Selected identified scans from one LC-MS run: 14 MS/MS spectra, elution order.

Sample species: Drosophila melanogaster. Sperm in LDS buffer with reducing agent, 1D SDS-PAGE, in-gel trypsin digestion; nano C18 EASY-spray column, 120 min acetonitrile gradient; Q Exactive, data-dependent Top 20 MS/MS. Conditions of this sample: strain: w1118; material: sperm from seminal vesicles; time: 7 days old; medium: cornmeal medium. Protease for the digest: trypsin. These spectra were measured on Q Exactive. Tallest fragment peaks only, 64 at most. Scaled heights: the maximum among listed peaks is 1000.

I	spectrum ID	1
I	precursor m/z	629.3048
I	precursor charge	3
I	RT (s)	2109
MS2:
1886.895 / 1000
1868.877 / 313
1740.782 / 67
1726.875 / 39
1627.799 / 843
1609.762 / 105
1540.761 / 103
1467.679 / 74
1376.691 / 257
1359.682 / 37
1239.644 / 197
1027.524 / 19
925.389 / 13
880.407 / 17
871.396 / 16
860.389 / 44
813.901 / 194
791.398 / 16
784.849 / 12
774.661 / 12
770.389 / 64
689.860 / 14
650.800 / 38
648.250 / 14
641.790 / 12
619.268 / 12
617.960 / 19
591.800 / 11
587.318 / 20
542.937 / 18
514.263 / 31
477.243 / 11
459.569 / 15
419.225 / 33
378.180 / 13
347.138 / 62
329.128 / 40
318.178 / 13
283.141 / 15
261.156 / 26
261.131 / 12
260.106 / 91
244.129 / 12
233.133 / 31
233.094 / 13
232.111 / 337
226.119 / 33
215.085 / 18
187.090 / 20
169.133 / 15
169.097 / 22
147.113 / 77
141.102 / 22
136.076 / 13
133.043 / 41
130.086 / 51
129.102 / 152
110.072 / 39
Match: C[+57.0215]VSYHGRPPSASPATGNK
Assignment confidence: 99%
Precursor mass error: +1.3 ppm | Share of listed intensity explained: 41% | Measured neutral mass: 1884.893 Da | Order not fixed by the main ion series: C1-V2, G6-R7, P8-S12, P13-A14
Fragment annotation: imm H at 110.072; y1-H2O at 129.102; y1-NH3 at 130.086; a1 at 133.043; imm Y at 136.076; y1 at 147.113; a2 at 232.111; y2-NH3 at 244.129; b2 at 260.106; y2 at 261.156; y3 at 318.178; b3-H2O at 329.128; b3 at 347.138; y4 at 419.225; y16+++ at 542.937; y6 at 587.318; b12-NH3++ at 641.790; y15++ at 770.389; y16++ at 813.901; b7 at 860.389; y13 at 1239.644; y14-NH3 at 1359.682; y14 at 1376.691; b14 at 1467.679; y16-NH3 at 1609.762

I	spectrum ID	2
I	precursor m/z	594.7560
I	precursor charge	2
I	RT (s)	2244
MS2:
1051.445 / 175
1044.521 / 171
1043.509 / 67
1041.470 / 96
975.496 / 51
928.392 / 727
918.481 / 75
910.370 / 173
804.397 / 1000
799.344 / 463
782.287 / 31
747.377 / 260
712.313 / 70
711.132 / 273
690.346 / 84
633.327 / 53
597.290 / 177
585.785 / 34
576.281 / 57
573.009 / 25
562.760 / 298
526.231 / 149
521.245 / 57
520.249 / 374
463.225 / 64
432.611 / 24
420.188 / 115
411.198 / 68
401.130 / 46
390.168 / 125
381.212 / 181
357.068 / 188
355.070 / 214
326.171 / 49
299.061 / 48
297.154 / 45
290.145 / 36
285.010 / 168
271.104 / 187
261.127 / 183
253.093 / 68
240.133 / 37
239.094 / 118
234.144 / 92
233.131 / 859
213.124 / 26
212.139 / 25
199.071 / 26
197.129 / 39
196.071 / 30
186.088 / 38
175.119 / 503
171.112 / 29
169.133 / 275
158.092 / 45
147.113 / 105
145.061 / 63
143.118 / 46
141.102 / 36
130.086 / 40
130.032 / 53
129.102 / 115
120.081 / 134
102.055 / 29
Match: M[+15.9949]IESDSEFSK
Assignment confidence: 99%
Precursor mass error: -3.5 ppm | Share of listed intensity explained: 42% | Protein match: GH14707p (Dmel\CG10859, Q9VJY4) | Measured neutral mass: 1187.497 Da | Order not fixed by the main ion series: S6-E7
Fragment annotation: imm E at 102.055; imm F at 120.081; y1-H2O at 129.102; y1-NH3 at 130.086; y1 at 147.113; b2-CH4SO at 197.129; a2 at 233.131; y2 at 234.144; b2 at 261.127; y5-H2O++ at 290.145; b3-CH4SO at 326.171; y3 at 381.212; b3 at 390.168; precursor-CH4SO++ at 562.760; y5 at 597.290; y6 at 712.313; y7 at 799.344; y8-H2O at 910.370; y8 at 928.392; y9 at 1041.470

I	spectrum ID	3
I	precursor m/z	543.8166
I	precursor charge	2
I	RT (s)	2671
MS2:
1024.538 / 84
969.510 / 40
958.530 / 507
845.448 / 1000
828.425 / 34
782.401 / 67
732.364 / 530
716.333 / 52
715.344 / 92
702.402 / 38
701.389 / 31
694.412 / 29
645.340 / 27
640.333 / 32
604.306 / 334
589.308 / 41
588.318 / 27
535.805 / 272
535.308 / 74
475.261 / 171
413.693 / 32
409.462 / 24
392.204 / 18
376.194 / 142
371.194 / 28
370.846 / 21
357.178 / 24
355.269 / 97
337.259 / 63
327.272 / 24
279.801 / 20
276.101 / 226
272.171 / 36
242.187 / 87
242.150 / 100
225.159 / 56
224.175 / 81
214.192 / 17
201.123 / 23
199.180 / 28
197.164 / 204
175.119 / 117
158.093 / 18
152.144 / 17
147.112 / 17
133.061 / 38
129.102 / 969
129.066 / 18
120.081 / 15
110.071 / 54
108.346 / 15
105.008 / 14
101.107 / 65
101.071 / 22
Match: KLLQEVSNR
Assignment confidence: 99%
Precursor mass error: -0.6 ppm | Share of listed intensity explained: 58% | Measured neutral mass: 1085.619 Da | Order not fixed by the main ion series: S7-N8
Fragment annotation: imm Q at 101.071; a1 at 101.107; y1-NH3 at 158.093; y1 at 175.119; a2 at 214.192; b2-H2O at 224.175; b2-NH3 at 225.159; int LQ at 242.150; b2 at 242.187; a3 at 327.272; b3-H2O at 337.259; b3 at 355.269; int QEV at 357.178; int LQE at 371.194; y3 at 376.194; y4 at 475.261; precursor-NH3++ at 535.308; y5 at 604.306; b6-NH3 at 694.412; y6 at 732.364; y7-NH3 at 828.425; y7 at 845.448; y8 at 958.530

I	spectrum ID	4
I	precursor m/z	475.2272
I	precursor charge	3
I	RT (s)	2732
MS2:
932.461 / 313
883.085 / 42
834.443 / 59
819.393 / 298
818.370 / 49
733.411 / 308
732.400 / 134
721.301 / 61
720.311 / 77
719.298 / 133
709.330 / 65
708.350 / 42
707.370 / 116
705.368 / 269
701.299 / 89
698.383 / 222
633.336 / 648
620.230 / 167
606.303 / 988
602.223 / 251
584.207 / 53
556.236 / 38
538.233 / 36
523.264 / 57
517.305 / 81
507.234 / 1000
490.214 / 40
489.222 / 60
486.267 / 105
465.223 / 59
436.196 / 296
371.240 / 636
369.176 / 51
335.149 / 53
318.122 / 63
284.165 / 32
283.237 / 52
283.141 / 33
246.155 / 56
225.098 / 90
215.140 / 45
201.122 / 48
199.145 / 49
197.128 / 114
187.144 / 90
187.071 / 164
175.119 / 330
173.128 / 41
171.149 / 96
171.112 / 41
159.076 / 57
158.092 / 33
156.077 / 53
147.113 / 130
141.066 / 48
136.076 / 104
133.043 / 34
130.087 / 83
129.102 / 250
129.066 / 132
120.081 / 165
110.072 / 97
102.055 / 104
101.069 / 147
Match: GDM[+15.9949]TGAAVVVATC[+57.0215]R
Assignment confidence: 99%
Precursor mass error: +0.2 ppm | Share of listed intensity explained: 39% | Measured neutral mass: 1422.660 Da | Order not fixed by the main ion series: G1-A7
Fragment annotation: imm C(cam) at 133.043; y1-NH3 at 158.092; y1 at 175.119; y2-NH3 at 318.122; y2 at 335.149; y3 at 436.196; y4-H2O at 489.222; y4 at 507.234; b7-CH4SO at 556.236; b7-H2O at 602.223; y5 at 606.303; b7 at 620.230; y6 at 705.368; b8 at 719.298; b9 at 818.370
Another precursor seems to contribute: GAGEFDPVR (2+), giving b2 at 129.066; y3 at 371.240; y4 at 486.267; y5 at 633.336; y7 at 819.393

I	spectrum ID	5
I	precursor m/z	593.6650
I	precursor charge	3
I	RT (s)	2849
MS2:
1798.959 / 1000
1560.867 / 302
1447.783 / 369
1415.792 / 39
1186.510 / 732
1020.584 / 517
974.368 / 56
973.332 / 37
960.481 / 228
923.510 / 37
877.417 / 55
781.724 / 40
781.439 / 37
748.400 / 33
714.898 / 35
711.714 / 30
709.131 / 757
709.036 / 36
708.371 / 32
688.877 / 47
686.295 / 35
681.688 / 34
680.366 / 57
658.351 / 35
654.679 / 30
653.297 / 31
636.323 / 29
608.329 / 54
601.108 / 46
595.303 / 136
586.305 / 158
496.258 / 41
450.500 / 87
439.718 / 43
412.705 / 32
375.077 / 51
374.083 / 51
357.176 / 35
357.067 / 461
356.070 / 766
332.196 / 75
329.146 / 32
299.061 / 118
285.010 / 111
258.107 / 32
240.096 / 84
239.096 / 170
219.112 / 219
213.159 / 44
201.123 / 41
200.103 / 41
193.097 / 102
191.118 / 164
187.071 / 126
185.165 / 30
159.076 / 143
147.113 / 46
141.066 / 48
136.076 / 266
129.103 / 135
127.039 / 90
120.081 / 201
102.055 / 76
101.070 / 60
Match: AFLAQEVPPPDKNKPK
Assignment confidence: 90%
Precursor mass error: +0.3 ppm | Share of listed intensity explained: 26% | Protein match: AT30085p (Dmel\CG9254, Q9VJW8) | Measured neutral mass: 1777.973 Da | Order not fixed by the main ion series: A1-F2, Q5-V7, P8-P15
Fragment annotation: imm Q at 101.070; imm E at 102.055; imm F at 120.081; y1-H2O at 129.103; y1 at 147.113; a2 at 191.118; b2 at 219.112; int AQE at 329.146; b3 at 332.196; int QEV at 357.176; y12-NH3++ at 680.366; y12++ at 688.877; y9 at 1020.584; y13 at 1447.783; y14 at 1560.867

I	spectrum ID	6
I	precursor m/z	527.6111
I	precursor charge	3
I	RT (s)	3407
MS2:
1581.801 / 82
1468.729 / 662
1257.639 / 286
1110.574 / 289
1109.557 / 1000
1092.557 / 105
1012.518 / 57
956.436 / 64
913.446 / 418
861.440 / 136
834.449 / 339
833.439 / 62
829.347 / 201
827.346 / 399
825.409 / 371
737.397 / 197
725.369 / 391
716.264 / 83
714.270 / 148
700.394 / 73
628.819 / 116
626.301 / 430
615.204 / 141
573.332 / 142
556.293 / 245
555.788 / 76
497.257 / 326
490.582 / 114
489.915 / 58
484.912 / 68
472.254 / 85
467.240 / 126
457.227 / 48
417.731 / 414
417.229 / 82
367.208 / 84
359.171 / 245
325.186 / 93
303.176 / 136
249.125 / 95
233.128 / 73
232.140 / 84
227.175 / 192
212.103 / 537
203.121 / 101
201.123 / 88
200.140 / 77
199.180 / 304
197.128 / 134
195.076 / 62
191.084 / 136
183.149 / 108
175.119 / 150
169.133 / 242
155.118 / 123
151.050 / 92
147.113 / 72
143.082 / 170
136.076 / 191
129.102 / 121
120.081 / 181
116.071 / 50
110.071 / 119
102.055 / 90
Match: IPNFPVSTVEGHAGR
Assignment confidence: 99%
Precursor mass error: +0.5 ppm | Share of listed intensity explained: 36% | Measured neutral mass: 1579.811 Da | Order not fixed by the main ion series: P2-N3, S7-T8, G11-H12
Fragment annotation: imm E at 102.055; imm H at 110.071; imm F at 120.081; y1 at 175.119; a2 at 183.149; y2 at 232.140; y3 at 303.176; b3 at 325.186; int PNF at 359.171; y9++ at 457.227; b4 at 472.254; y14+++ at 489.915; y5 at 497.257; y6 at 626.301; y12++ at 628.819; y7 at 725.369; b7-H2O at 737.397; y9 at 913.446; y10 at 1012.518; y11 at 1109.557

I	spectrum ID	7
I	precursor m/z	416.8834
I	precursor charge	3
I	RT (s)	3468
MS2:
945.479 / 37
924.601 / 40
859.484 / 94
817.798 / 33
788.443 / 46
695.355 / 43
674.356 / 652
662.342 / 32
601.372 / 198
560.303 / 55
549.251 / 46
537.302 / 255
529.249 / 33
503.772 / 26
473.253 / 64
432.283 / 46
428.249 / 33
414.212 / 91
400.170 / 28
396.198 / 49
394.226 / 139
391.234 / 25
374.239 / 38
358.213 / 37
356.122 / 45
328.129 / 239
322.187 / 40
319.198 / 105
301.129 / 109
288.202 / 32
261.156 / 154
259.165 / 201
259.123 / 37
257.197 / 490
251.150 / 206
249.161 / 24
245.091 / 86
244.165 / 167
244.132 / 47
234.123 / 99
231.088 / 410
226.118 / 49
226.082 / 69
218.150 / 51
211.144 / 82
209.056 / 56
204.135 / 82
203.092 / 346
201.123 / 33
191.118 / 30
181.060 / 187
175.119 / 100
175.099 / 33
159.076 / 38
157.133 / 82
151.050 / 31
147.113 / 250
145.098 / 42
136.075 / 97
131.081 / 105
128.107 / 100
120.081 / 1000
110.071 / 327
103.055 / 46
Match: ENFALHYLNK
Assignment confidence: 99%
Precursor mass error: -1.2 ppm | Share of listed intensity explained: 46% | Measured neutral mass: 1247.628 Da | Order not fixed by the main ion series: N2-A4
Fragment annotation: imm H at 110.071; imm F at 120.081; y2++ at 131.081; imm Y at 136.075; y1 at 147.113; b2-H2O at 226.082; y2-NH3 at 244.132; int LH at 251.150; y2 at 261.156; int HY at 301.129; int ALH at 322.187; y3 at 374.239; y6++ at 394.226; int LHY at 414.212; y4 at 537.302; y9++ at 560.303; y5 at 674.356

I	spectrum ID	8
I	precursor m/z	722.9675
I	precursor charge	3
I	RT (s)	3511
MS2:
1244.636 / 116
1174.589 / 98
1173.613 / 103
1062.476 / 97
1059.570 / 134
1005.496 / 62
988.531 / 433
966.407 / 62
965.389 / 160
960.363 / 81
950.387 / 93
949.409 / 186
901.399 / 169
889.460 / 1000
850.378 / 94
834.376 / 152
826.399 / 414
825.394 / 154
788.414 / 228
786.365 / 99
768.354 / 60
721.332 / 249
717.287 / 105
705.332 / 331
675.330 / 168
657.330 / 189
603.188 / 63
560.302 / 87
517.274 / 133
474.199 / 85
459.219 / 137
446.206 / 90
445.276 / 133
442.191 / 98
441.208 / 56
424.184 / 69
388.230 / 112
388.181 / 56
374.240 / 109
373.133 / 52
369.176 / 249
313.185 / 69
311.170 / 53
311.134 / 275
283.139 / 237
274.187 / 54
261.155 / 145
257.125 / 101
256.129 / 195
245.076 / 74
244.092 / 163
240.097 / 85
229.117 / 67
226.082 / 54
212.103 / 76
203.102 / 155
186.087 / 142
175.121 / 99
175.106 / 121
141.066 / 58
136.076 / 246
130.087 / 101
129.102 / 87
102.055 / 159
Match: [-17.0265]-QGAAYNENEELDEGM[+15.9949]ENVR
Assignment confidence: 99%
Precursor mass error: -0.0 ppm | Share of listed intensity explained: 30% | Protein match: Cytosol aminopeptidase (loopin-1, Q7K2S9) | Measured neutral mass: 2165.881 Da | Order not fixed by the main ion series: Q1-A3, N6-E7, N8-E9, E10-L11, G14-M15
Fragment annotation: imm E at 102.055; imm Y at 136.076; a2 at 141.066; y1 at 175.121; a3 at 212.103; b3 at 240.097; y2 at 274.187; a4 at 283.139; b4 at 311.134; int ENE at 373.133; y3 at 388.230; a5 at 446.206; b5 at 474.199; y4 at 517.274; y6-CH4SO at 657.330; b7 at 717.287; y6 at 721.332; y7 at 850.378; y8-CH4SO at 901.399; b9 at 960.363; y8 at 965.389
Another precursor seems to contribute: TTANAVTLDDALGGK (2+), giving b2 at 203.102; y3 at 261.155; y4 at 374.240; b4 at 388.181; y5 at 445.276; b5 at 459.219; y6 at 560.302; y7 at 675.330; y8 at 788.414; y9 at 889.460; y10 at 988.531; y11 at 1059.570; y12 at 1173.613

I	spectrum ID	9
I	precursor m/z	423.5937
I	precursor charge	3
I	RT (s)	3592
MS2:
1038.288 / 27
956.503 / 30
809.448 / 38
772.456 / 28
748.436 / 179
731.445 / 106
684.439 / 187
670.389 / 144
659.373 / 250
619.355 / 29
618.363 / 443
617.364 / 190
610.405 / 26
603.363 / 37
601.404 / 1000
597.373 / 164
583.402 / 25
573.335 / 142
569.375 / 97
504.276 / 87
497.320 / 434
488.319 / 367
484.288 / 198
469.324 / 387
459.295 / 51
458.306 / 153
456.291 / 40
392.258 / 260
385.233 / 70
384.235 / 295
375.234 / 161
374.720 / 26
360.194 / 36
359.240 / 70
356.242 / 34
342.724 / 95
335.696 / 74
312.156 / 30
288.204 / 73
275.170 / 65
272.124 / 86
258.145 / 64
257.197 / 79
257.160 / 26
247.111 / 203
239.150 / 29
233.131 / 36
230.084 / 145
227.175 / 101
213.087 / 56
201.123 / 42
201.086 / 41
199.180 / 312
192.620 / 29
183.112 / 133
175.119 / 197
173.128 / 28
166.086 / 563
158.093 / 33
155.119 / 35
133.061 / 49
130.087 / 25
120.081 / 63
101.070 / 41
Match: RVQIIAEALQK
Assignment confidence: 99%
Precursor mass error: -1.5 ppm | Share of listed intensity explained: 22% | Protein match: LP24076p (nis, Q9VQ22) | Measured neutral mass: 1267.759 Da | Order not fixed by the main ion series: R1-Q3, A6-E7, A8-L9, Q10-K11
Fragment annotation: imm Q at 101.070; b2-NH3++ at 120.081; y1-NH3 at 130.087; b3++ at 192.620; b2-NH3 at 239.150; y2-H2O at 257.160; y2-NH3 at 258.145; y2 at 275.170; a3 at 356.242; b3 at 384.235; y4 at 459.295; a4 at 469.324; b4 at 497.320; b5 at 610.405; y6 at 659.373; y7 at 772.456
Another precursor seems to contribute: VM[+15.9949]LLSLR (2+), giving y1 at 175.119; b2 at 247.111; y2 at 288.204; b3 at 360.194; y3 at 375.234; y4 at 488.319; y5 at 601.404; y6 at 748.436

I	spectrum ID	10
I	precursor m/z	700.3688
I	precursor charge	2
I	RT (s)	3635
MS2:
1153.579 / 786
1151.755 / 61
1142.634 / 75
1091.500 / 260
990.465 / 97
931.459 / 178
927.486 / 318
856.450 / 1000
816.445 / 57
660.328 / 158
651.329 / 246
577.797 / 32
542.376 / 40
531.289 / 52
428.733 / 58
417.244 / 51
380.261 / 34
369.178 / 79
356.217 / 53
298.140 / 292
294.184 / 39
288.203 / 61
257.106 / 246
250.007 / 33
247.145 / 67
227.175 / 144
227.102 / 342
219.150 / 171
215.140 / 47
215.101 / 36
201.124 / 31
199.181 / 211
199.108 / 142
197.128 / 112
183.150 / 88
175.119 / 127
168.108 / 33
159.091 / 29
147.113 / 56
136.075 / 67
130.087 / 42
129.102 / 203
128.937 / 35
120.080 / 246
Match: VFPEAPVAGDEIR
Assignment confidence: 90%
Precursor mass error: +6.2 ppm | Share of listed intensity explained: 60% | Measured neutral mass: 1398.723 Da | Order not fixed by the main ion series: V1-F2, P3-E4, P6-V7, A8-D10
Fragment annotation: imm F at 120.080; y1 at 175.119; int PV at 197.128; int PE-CO at 199.108; a2 at 219.150; int PE at 227.102; b2 at 247.145; y2 at 288.203; int PEA at 298.140; y3 at 417.244; y8++ at 428.733; y6 at 660.328; y8 at 856.450; y9 at 927.486; y11 at 1153.579

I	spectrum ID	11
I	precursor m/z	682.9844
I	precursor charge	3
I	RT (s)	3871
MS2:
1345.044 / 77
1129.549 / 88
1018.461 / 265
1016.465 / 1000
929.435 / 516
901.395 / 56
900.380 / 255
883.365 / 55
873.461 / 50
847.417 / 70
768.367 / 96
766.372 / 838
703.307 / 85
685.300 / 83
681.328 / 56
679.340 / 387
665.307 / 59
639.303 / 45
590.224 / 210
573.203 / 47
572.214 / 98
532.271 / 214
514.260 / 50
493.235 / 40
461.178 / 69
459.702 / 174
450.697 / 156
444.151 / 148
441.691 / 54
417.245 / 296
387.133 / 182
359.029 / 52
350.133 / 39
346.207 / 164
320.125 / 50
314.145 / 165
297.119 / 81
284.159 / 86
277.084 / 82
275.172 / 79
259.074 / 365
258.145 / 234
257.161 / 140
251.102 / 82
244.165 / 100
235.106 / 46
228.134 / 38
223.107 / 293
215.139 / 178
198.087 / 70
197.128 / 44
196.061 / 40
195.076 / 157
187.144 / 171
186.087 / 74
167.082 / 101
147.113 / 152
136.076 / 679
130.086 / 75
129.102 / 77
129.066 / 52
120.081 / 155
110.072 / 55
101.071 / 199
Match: EM[+15.9949]QGQLNTLSYSFDAAQK
Assignment confidence: 99%
Precursor mass error: -2.5 ppm | Share of listed intensity explained: 79% | Measured neutral mass: 2045.931 Da | Order not fixed by the main ion series: E1-M2, Q3-Q5, N7-T8
Fragment annotation: imm Q at 101.071; imm F at 120.081; y1-H2O at 129.102; y1-NH3 at 130.086; imm Y at 136.076; y1 at 147.113; int QG at 186.087; int TL-CO at 187.144; int TL-H2O at 197.128; int TL at 215.139; int SY-CO at 223.107; int LN at 228.134; int SF at 235.106; int SY at 251.102; y2-H2O at 257.161; y2-NH3 at 258.145; b2-H2O at 259.074; y2 at 275.172; b2 at 277.084; int QGQ at 314.145; y3 at 346.207; int SFD at 350.133; b3-H2O at 387.133; y4 at 417.245; b4-H2O at 444.151; int M[+15.9949]QGQ at 461.178; y5-H2O at 514.260; y5 at 532.271; b5-H2O at 572.214; b5 at 590.224; y6 at 679.340; b6-H2O at 685.300; b6 at 703.307; y7 at 766.372; b8-H2O at 900.380; y8 at 929.435; y9 at 1016.465; y10 at 1129.549

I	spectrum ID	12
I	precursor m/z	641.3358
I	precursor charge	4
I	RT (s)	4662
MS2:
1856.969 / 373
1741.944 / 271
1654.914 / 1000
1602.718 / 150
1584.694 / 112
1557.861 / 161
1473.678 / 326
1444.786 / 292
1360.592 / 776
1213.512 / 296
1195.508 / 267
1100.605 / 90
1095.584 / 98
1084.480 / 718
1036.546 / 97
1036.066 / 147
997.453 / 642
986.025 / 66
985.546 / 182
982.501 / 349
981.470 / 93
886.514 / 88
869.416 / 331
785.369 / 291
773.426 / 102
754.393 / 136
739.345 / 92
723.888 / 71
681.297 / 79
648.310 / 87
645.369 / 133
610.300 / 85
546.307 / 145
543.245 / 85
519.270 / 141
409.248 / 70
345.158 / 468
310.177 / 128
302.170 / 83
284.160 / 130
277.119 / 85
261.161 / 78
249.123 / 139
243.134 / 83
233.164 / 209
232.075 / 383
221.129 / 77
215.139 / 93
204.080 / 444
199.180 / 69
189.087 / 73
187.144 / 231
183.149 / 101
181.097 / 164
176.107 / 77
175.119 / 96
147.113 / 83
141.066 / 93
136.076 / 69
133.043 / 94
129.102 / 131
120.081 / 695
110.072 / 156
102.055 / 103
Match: C[+57.0215]ALFTLDSPITDKDVLQVHVYK
Assignment confidence: 99%
Precursor mass error: -2.3 ppm | Share of listed intensity explained: 50% | Measured neutral mass: 2561.314 Da | Order not fixed by the main ion series: C1-A2, T11-K13, D14-V15
Fragment annotation: imm H at 110.072; imm F at 120.081; y1-H2O at 129.102; a1 at 133.043; imm Y at 136.076; y1 at 147.113; int TL-CO at 187.144; a2 at 204.080; int TL at 215.139; int FT-CO at 221.129; b2 at 232.075; int LF-CO at 233.164; int FT at 249.123; int LF at 261.161; y2 at 310.177; b3 at 345.158; y3 at 409.248; y4 at 546.307; y5 at 645.369; y6 at 773.426; y7 at 886.514; y17++ at 985.546; y18++ at 1036.066; y9 at 1100.605; y12 at 1444.786; y13 at 1557.861; y14 at 1654.914; y15 at 1741.944; y16 at 1856.969

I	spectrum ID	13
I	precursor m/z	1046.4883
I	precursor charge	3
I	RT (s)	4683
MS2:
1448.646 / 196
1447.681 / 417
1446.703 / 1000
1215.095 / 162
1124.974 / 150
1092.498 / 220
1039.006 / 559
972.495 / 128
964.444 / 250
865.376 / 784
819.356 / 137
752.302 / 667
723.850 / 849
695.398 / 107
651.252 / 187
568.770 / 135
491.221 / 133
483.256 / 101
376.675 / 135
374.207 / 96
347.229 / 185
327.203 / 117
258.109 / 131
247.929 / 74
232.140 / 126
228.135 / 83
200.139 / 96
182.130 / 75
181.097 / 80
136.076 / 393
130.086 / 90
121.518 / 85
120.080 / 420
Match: QVVTANTQFM[+15.9949]SASYFPTGVQVITC[+57.0215]GSDGR
Assignment confidence: 90%
Precursor mass error: -5.2 ppm | Share of listed intensity explained: 66% | Measured neutral mass: 3136.443 Da | Order not fixed by the main ion series: Q1-V2, T4-F15, P16-V19, G25-D27, G28-R29
Fragment annotation: imm F at 120.080; imm Y at 136.076; a2 at 200.139; b2 at 228.135; y2 at 232.140; b3 at 327.203; int PTGVQ at 483.256; y5 at 491.221; y6 at 651.252; y14++ at 723.850; y7 at 752.302; y8 at 865.376; y9 at 964.444; b9-NH3 at 972.495; y10 at 1092.498; y14 at 1446.703

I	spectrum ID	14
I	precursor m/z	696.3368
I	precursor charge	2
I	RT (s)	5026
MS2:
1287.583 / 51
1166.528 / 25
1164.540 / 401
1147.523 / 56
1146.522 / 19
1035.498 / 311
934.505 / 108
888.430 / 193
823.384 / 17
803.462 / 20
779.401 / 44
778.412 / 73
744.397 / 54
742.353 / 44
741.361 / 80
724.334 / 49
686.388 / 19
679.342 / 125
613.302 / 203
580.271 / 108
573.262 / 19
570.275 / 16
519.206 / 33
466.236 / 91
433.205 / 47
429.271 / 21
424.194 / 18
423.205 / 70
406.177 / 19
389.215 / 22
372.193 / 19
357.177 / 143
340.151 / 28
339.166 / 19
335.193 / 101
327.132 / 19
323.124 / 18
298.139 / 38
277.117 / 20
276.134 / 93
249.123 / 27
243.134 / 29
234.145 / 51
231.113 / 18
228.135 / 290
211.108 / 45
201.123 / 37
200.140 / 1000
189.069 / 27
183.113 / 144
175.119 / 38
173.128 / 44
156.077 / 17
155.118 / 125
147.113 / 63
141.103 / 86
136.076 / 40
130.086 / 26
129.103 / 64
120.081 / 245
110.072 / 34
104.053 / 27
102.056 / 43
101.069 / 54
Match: NIEFFQFMTSK
Assignment confidence: 99%
Precursor mass error: -0.1 ppm | Share of listed intensity explained: 70% | Measured neutral mass: 1390.659 Da | Order not fixed by the main ion series: N1-I2
Fragment annotation: imm E at 102.056; imm M at 104.053; imm F at 120.081; y1-H2O at 129.103; y1-NH3 at 130.086; y1 at 147.113; a2 at 200.140; b2-NH3 at 211.108; b2 at 228.135; y2 at 234.145; int IE at 243.134; int EF-CO at 249.123; int FQ at 276.134; int EF at 277.117; y3 at 335.193; b3-H2O at 339.166; b3-NH3 at 340.151; b3 at 357.177; int FFQ at 423.205; y4 at 466.236; int FFQF at 570.275; y5 at 613.302; y6-NH3 at 724.334; y6 at 741.361; y7 at 888.430; y8 at 1035.498; y9-H2O at 1146.522; y9-NH3 at 1147.523; y9 at 1164.540